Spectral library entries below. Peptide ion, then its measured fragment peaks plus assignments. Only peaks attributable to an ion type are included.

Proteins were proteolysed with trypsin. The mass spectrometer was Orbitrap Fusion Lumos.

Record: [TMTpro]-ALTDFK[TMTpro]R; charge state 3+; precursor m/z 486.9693
	picco 175.118 int. 555 y(1)
	picco 305.215 int. 230 intact tag
	picco 376.253 int. 334 b(1)
	picco 377.748 int. 1000 y(3)++
	picco 435.263 int. 116 y(4)++
	picco 489.335 int. 266 b(2)
	picco 590.390 int. 189 b(3)
	picco 705.410 int. 833 b(4)
	picco 852.478 int. 157 b(5)
	picco 869.509 int. 196 y(4)
	picco 970.561 int. 162 y(5)
Probability: 99%